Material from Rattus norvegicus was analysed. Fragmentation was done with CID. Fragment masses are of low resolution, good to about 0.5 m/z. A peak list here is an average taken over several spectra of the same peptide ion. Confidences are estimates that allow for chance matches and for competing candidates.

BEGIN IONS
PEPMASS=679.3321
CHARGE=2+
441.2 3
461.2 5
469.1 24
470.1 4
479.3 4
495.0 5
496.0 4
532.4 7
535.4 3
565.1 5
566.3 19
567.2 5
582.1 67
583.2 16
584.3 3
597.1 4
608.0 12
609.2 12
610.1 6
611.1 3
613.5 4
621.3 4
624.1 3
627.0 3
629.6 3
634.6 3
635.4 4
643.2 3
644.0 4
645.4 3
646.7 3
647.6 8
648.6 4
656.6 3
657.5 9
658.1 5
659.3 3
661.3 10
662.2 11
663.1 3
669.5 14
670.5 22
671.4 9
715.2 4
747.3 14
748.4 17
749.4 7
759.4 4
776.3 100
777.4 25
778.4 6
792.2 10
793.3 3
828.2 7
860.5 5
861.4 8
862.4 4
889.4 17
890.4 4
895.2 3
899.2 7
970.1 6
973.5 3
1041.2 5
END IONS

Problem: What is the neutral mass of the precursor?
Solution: A neutral mass of 1356.650 Da follows from (m/z − 1.00728) × 2.

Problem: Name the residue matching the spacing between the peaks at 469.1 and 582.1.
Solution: The gap is 113.0, which matches leucine or isoleucine (L/I), residue mass 113.1.

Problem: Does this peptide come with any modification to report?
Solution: Yes, cyclisation to pyroglutamate on Q1 and oxidation on M10.

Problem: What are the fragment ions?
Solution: 479.3 = y4 | 566.3 = y5 +S | 776.3 = y7 +PI | 889.4 = y8 +L | 469.1 = b4 | 582.1 = b5 +L | 792.2 = b7 +PI | 565.1 = b5-NH3 | 861.4 = b8-H2O | 441.2 = a4 | 661.3 = b6-H2O or y6-H2O | 662.2 = b6-NH3 or y6-NH3 | 670.5 = p-H2O^2 | 470.1 = b4 M+1 | 567.2 = y5 M+1 | 583.2 = b5 M+1 | 777.4 = y7 M+1 | 793.3 = b7 M+1 | 890.4 = y8 M+1

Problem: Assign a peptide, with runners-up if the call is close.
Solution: Q(-17.03)NGWLPISAM(+15.99)NK (99%)